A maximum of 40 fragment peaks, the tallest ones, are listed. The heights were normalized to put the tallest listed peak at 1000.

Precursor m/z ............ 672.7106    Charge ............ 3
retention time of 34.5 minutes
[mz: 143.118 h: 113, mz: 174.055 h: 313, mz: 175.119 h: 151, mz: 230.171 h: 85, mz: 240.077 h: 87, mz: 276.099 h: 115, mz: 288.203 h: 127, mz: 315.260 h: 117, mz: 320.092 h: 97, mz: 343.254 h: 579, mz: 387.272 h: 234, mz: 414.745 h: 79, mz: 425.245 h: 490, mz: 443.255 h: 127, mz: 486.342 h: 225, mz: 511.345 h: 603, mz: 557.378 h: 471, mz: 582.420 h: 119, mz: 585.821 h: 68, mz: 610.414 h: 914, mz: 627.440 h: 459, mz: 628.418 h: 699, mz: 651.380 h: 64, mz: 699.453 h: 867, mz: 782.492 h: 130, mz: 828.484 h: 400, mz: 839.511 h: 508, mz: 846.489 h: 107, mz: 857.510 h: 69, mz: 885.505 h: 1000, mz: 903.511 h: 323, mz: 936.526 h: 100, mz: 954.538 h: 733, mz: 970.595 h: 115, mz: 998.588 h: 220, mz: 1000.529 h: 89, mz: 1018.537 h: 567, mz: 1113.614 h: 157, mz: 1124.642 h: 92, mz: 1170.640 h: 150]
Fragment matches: 175.119 = y1, 288.203 = y2, 387.272 = y3, 486.342 = y4, 557.378 = y5, 628.418 = y6, 699.453 = y7, 846.489 = y8, 903.511 = y9, 1018.537 = y10, 343.254 = b1, 511.345 = b3, 610.414 = b4, 828.484 = b5, 885.505 = b6, 998.588 = b7, 1113.614 = b8, 1170.640 = b9, 782.492 = y8-CH4SO, 839.511 = y9-CH4SO, 954.538 = y10-CH4SO, 1000.529 = y10-H2O, 1124.642 = y12-CH4SO, 585.821 = y12-H2O++, 315.260 = a1, 582.420 = a4, 857.510 = a6, 970.595 = a7, 651.380 = prec-CH4SO+++, 276.099 = internal W(+31.99)G, 320.092 = internal DGM(+15.99), 230.171 = cleaved tag
Leading candidate: (+229.16)-IPAVW(+31.99)GIDGM(+15.99)AAAVVLR
Probability correct: 90%
Not ruled out: none
Mods: a TMT 6/10/11-plex tag on the N-terminus, dioxidation on W5 and oxidation on M10 | Molecular formula: C88[13C]4H151N22[15N]O25S | Mass error: +1.1 ppm | Matched intensity: 85% | Bonds covered: 15 of 16 | Order taken from the database: P2-A3

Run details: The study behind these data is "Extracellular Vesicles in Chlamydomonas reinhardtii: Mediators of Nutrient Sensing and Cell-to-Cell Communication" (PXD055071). The sample material stems from Chlamydomonas reinhardtii. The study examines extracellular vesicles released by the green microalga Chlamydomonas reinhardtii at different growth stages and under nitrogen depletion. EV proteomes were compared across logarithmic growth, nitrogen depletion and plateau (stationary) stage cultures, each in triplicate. Sample conditions: material: extracellular vesicles from culture medium. The digest was prepared with trypsin. These are HCD spectra acquired on Orbitrap Fusion.